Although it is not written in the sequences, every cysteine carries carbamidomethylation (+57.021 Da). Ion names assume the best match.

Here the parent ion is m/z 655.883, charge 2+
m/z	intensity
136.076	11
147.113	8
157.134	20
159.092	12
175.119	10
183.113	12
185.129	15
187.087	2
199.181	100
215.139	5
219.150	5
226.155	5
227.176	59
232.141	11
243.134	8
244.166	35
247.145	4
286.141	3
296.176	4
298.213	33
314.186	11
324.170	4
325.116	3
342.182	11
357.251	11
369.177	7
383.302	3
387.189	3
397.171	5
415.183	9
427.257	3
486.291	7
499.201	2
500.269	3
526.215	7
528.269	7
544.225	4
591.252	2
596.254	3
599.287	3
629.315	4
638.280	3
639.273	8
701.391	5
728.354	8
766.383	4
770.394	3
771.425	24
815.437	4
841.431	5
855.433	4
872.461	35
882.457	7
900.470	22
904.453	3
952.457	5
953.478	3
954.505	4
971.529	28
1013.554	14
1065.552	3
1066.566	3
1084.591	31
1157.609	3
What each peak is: 199.181 a2, 227.176 b2, 244.166 y2, 298.213 b3, 1084.591 y10, 771.425 y7, 900.470 y8, 157.134 internal IA-CO, 185.129 internal IA, 1013.554 y9, 357.251 y3, 415.183 internal LEN(deam)G, 243.134 internal LE, 147.113 y1, 882.457 y8-H2O, 486.291 y4, 226.155 y2-H2O, 215.139 internal LE-CO, 427.257 internal IALE, 286.141 internal N(deam)GI
Top candidate: LIALEN(deam)GIELPK (confidence 95%)
Mods: deamidation on N6 | Matched intensity: 59% | Protein's organism: Bombyx mori | Neutral mass: 1309.751 Da | Residues the ladder does not order: N6-I8

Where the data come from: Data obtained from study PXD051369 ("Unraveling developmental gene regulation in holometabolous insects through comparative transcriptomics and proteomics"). Sample organism: Bombyx mori. Sample conditions: material: whole animal; time: egg, freshly laid (white); stage: egg. Proteolytic enzyme: trypsin. Data were collected with HCD fragmentation on Orbitrap Exploris 480.